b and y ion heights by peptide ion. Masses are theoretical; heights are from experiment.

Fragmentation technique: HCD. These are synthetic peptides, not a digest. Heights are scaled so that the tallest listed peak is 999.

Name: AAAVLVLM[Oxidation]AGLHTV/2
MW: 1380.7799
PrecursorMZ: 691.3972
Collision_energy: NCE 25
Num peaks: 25
143.081 100 b2
214.119 599 b3
219.134 70 y2
313.187 679 b4
356.193 210 y3
426.271 629 b5
469.277 90 y4
525.340 420 b6
526.298 360 y5
535.307 140 y10^2
582.334 50 b12^2
584.842 110 y11^2
597.336 340 y6
620.360 50 y12^2
632.858 70 b13^2
638.424 140 b7
744.371 480 y7
785.459 160 b8
856.496 120 b9
857.455 999 y8
913.518 80 b10
956.523 879 y9
1069.607 879 y10
1163.661 60 b12
1168.676 110 y11

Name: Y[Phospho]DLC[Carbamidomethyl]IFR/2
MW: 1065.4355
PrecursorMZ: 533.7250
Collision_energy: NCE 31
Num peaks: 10
175.119 320 y1
322.187 749 y2
354.697 50 y5^2
359.064 240 b2
435.271 619 y3
472.148 120 b3
595.302 999 y4
632.179 60 b4
708.386 599 y5
823.413 300 y6

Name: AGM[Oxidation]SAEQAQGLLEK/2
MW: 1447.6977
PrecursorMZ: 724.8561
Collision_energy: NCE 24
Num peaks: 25
129.066 20 b2
147.113 300 y1
276.101 480 b3
276.155 490 y2
363.133 330 b4
389.239 809 y3
434.170 500 b5
502.324 120 y4
559.345 809 y5
563.213 330 b6
587.309 20 y11^2
660.827 450 y12^2
687.404 509 y6
689.338 190 y13^2
691.272 280 b7
758.441 749 y7
762.309 240 b8
886.499 619 y8
890.367 180 b9
947.389 60 b10
1015.542 999 y9
1060.473 180 b11
1086.579 400 y10
1173.611 639 y11
1302.599 90 b13

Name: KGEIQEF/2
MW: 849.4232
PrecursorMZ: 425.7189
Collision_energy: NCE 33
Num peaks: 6
166.086 999 y1
186.124 40 b2
315.166 140 b3
428.250 330 b4
556.309 170 b5
685.352 120 b6